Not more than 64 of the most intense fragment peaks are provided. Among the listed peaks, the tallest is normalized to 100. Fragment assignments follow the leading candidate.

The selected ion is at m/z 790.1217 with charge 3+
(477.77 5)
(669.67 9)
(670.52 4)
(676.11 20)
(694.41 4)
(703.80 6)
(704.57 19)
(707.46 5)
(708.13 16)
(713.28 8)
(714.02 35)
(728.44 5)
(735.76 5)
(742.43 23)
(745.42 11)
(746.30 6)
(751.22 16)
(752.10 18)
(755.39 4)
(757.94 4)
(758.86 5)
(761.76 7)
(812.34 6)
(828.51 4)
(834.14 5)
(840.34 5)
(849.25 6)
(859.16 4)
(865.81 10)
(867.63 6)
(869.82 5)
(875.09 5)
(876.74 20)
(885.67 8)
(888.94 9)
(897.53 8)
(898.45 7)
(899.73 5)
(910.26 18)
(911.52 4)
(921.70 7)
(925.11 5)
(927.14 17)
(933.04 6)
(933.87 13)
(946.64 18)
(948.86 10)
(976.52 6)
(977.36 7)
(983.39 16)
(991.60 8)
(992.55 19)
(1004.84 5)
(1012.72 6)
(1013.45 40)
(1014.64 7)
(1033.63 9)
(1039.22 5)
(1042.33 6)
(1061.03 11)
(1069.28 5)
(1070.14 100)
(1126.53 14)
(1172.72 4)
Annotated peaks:
1013.45	b19++
876.74	y16++
752.10	y21+++
927.14	y17++
751.22	b21+++
1126.53	b21++
948.86	b18++
991.60	y18++
1012.72	y9
911.52	b9-H2O
828.51	y7
Proposed peptides:
  DATVETLKAIEGKIARQAEILV - 99%
Modifications: none; Formula: C104H182N28O34; Calculated mass: 2367.3373 Da; Error: +2.5 ppm; Cleavages seen: 9 of 21; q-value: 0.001; Taxon: Schizosaccharomyces pombe; Residues the ladder does not order: A2-V4, L7-K13, I14-A15, R16-A18

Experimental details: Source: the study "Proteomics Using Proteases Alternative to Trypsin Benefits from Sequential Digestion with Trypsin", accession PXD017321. Derived from Schizosaccharomyces pombe OY26. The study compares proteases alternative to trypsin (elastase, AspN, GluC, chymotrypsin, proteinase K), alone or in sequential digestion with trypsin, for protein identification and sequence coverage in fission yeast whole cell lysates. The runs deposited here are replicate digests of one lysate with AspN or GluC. Experimental condition: strain: oy26; material: whole cell lysate; extract: in-gel digest with AspN. The proteins were cleaved with Asp-N. MS/MS on LTQ Orbitrap Elite, fragmentation by CID. Fragment tolerance: 0.5 m/z.